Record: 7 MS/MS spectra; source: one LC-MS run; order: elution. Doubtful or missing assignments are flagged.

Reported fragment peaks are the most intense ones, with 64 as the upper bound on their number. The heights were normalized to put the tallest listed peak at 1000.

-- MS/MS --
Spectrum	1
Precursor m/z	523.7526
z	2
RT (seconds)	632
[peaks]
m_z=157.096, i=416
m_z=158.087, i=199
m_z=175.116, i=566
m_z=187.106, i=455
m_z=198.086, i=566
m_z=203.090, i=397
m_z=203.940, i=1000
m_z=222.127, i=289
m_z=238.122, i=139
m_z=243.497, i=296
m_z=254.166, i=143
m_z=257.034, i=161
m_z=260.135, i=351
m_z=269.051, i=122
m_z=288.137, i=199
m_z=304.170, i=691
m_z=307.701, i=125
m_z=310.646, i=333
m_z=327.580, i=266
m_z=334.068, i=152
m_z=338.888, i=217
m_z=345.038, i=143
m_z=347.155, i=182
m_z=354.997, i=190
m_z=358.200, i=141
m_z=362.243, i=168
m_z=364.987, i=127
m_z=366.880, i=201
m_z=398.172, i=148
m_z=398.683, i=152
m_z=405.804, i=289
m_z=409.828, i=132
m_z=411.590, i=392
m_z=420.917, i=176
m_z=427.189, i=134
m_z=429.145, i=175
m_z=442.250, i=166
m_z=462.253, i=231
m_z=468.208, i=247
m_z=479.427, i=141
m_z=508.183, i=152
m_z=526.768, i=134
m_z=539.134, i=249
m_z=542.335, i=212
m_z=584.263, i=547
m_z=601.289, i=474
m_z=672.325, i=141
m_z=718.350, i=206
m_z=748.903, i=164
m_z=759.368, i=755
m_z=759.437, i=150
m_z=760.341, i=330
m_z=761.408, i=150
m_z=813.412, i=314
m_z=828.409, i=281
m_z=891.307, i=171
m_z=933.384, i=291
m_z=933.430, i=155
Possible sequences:
1. LC[+71.0371]SAPAEER | probable
Species: Gallus gallus
Measured neutral mass: 1045.491 Da
Peak labels: 158.087 (y1-NH3+), 175.116 (y1+), 260.135 (a2+), 288.137 (b2+), 304.170 (y2+), 584.263 (y5-NH3+), 601.289 (y5+), 672.325 (y6+), 759.368 (y7+), 933.430 (y8+)

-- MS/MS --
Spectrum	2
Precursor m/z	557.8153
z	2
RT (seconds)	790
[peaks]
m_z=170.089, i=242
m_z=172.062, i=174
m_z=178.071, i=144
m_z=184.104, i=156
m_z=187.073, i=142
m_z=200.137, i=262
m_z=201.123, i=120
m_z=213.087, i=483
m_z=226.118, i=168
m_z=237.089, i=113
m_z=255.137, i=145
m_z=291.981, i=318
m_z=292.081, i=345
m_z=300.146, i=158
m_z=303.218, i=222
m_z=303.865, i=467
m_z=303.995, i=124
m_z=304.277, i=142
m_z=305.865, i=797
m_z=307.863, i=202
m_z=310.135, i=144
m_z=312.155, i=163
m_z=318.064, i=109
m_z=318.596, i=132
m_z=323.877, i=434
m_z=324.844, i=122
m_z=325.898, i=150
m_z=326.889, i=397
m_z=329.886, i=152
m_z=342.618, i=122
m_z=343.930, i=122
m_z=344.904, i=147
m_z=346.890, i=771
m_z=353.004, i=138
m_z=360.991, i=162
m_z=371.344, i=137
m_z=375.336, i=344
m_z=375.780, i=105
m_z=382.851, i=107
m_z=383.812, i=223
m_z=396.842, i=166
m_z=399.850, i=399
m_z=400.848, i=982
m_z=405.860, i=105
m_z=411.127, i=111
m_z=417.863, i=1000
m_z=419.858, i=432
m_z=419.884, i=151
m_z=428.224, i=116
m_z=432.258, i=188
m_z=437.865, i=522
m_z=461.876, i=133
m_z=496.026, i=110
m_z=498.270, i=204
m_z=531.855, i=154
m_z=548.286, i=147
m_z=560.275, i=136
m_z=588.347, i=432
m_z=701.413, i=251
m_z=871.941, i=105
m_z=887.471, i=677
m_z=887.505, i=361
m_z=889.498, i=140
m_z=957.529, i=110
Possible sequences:
1. NIGELGVEKR | probable
Mass error: +1.6 ppm
Share of listed intensity explained: 11%
Measured neutral mass: 1113.616 Da
Residues whose order the peaks leave open: N1-I2, G3-E4, G6-V7, K9-R10
Peak labels: 200.137 (a2+), 303.218 (y2+), 432.258 (y3+), 588.347 (y5+), 701.413 (y6+), 887.505 (y8+)

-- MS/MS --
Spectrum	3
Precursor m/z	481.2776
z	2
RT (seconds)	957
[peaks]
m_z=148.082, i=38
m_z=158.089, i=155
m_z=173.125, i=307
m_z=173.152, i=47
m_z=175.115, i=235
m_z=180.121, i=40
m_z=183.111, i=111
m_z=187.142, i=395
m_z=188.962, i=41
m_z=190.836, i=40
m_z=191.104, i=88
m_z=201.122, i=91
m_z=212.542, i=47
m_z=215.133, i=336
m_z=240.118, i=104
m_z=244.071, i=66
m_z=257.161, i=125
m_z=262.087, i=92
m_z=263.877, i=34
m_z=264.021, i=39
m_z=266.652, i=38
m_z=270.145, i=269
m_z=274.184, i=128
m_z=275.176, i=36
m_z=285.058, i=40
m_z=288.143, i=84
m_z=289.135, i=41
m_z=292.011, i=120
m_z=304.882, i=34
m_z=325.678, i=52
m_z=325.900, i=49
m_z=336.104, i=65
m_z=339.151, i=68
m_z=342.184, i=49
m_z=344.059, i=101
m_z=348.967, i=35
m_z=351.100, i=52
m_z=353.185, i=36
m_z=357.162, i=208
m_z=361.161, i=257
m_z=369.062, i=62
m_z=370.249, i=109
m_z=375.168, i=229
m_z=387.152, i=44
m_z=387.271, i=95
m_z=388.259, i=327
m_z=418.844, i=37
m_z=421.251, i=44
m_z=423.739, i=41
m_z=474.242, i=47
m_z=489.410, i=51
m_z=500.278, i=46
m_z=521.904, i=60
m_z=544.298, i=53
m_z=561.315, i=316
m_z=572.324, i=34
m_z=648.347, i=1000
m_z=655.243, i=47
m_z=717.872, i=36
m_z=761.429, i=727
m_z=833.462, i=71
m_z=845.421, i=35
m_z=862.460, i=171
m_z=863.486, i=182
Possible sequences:
1. VTLSC[+71.0371]LVR | probable
Measured neutral mass: 960.541 Da
Peak labels: 158.089 (y1-NH3+), 173.125 (a2+), 175.115 (y1+), 183.111 (b2-H2O+), 187.142 (int. TL-CO), 201.122 (b2+), 215.133 (int. TL), 244.071 (int. SC[+71.0371]-H2O), 257.161 (y2-NH3+), 262.087 (int. SC[+71.0371]), 274.184 (y2+), 357.162 (int. LSC[+71.0371]-H2O), 370.249 (y3-NH3+), 375.168 (int. LSC[+71.0371]), 387.271 (y3+), 474.242 (int. SC[+71.0371]LV), 544.298 (y4-NH3+), 561.315 (y4+), 648.347 (y5+), 761.429 (y6+), 862.460 (y7+)

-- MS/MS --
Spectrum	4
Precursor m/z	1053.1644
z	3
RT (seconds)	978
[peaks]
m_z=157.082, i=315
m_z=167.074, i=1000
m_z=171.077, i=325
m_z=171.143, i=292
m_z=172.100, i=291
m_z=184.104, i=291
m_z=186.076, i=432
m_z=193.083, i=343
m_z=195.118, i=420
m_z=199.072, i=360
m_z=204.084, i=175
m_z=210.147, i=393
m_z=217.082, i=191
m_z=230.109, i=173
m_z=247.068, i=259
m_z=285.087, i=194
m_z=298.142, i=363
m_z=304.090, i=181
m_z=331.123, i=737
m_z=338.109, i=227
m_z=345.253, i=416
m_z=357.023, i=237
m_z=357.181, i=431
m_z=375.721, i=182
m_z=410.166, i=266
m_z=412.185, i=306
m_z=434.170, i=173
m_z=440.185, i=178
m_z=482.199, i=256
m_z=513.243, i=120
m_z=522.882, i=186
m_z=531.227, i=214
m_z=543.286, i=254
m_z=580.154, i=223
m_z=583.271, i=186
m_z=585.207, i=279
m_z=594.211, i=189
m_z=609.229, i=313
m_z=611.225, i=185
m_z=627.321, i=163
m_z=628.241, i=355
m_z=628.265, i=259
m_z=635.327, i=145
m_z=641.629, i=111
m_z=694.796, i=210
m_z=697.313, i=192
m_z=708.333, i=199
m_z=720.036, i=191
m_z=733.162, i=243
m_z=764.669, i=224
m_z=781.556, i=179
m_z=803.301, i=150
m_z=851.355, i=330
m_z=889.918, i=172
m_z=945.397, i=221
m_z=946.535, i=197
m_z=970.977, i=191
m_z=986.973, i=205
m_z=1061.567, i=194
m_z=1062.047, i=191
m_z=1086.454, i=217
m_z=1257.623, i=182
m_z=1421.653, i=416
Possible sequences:
1. TDNPAEC[+71.0371]YANAQEQLNQHIKETQDVVK | uncertain
Measured neutral mass: 3156.471 Da
Peak labels: 199.072 (b2-H2O+), 217.082 (b2+), 331.123 (b3+), 345.253 (y3+), 410.166 (b4-H2O+), 482.199 (b5-NH3+), 611.225 (b6-NH3+), 628.265 (b6+), 946.535 (y8+), 1061.567 (y18++)

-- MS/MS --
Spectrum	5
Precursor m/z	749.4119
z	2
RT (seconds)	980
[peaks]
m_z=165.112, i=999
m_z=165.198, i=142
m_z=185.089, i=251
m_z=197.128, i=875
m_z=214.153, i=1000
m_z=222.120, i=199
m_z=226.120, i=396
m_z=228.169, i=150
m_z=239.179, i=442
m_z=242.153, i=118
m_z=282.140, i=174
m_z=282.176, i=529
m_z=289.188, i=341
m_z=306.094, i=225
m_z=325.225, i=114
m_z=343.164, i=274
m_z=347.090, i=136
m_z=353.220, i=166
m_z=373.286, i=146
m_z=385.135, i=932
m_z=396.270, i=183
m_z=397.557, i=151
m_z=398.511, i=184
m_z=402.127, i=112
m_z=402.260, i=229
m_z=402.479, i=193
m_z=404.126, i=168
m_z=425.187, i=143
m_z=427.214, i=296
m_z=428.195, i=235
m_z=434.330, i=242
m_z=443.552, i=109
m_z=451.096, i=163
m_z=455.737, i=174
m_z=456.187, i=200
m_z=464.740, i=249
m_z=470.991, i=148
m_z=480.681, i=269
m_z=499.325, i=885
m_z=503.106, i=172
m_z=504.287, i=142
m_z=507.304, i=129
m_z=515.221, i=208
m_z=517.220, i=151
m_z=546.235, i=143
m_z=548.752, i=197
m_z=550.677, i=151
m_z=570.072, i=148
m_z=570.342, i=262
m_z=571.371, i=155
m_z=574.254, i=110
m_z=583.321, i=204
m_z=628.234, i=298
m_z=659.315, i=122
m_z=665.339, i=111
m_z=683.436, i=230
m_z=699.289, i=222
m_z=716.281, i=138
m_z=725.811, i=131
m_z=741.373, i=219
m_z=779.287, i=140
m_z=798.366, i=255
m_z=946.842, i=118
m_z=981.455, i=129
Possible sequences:
1. QLGC[+71.0371]GDAVLAPIAAK | probable
Measured neutral mass: 1496.809 Da
Peak labels: 214.153 (a2+), 242.153 (b2+), 282.140 (b3-NH3+), 282.176 (int. LAP), 289.188 (y3+), 402.260 (y4+), 456.187 (b4-NH3+), 499.325 (y5+), 504.287 (y11-H2O++), 570.342 (y6+), 628.234 (b6-NH3+), 683.436 (y7+), 699.289 (b7-NH3+), 716.281 (b7+), 798.366 (b8-NH3+), 981.455 (b10-H2O+)

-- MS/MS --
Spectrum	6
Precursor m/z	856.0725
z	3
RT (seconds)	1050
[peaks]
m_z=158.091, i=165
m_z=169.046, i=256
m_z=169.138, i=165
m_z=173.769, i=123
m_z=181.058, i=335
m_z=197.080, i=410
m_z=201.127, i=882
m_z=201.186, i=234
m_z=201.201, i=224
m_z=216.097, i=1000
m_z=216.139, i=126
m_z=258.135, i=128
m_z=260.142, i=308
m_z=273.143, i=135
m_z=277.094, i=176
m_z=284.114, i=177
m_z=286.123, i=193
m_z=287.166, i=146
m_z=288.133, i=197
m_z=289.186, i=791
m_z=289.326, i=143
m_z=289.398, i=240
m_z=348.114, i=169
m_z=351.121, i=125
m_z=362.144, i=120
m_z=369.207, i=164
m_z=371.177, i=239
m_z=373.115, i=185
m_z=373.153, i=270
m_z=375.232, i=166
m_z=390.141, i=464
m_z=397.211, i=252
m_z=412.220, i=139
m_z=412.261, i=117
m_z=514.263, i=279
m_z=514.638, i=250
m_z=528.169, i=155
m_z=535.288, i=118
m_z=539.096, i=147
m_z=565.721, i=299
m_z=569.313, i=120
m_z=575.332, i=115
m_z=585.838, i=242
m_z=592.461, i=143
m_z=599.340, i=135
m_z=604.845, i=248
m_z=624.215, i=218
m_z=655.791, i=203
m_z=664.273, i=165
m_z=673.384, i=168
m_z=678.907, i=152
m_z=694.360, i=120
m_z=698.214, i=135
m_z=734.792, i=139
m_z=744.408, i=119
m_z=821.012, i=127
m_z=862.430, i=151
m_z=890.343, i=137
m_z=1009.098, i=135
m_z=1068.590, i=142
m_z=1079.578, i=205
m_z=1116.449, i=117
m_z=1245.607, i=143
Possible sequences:
1. SQC[+71.0371]IM[+15.9949]EAEFDEKPADLPSLVEK | uncertain
Measured neutral mass: 2565.196 Da
Peak labels: 216.097 (b2+), 362.144 (a3+), 373.115 (b3-NH3+), 375.232 (y3+), 390.141 (b3+), 575.332 (y5+), 1068.590 (y10+)

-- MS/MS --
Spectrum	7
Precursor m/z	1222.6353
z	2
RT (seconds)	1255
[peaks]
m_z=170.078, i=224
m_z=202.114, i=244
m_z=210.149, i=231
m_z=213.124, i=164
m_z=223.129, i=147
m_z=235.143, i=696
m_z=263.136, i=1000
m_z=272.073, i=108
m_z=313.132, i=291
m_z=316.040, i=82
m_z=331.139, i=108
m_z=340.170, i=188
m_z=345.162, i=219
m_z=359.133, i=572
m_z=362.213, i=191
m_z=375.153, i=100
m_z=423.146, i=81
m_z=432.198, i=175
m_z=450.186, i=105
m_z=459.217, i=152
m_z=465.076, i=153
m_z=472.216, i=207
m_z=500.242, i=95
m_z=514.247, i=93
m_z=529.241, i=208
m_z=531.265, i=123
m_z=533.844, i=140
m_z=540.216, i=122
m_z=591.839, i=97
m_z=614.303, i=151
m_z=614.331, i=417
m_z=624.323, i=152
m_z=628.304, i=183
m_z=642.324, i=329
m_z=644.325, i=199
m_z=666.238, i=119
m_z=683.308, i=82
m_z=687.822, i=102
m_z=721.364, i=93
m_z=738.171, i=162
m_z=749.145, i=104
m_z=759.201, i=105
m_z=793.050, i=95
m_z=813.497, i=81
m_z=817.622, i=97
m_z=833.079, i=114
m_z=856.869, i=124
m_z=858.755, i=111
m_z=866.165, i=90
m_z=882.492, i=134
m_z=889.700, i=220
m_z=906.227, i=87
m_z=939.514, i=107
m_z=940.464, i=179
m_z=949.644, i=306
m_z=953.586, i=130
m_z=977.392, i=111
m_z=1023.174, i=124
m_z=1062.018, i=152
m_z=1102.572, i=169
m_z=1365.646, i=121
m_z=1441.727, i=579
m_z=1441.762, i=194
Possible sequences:
1. YVVPSC[+71.0371]LGLPLEYGSYTTALAR | probable
Measured neutral mass: 2443.256 Da
Peak labels: 235.143 (a2+), 263.136 (b2+), 345.162 (int. C[+71.0371]LG), 362.213 (b3+), 432.198 (int. SC[+71.0371]LG), 721.364 (y13++), 882.492 (y8+), 939.514 (y9+), 1102.572 (y10+), 1441.727 (y13+)

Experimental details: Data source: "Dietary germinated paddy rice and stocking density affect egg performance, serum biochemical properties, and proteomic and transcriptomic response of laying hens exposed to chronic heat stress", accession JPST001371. The sample was obtained from Gallus gallus. The sample: strain: Hy-line Brown; material: serum; heat stress: chronic cyclic 27-35 °C; method: nanoLC-MS/MS Q-TOF positive mode. The digest was prepared with trypsin.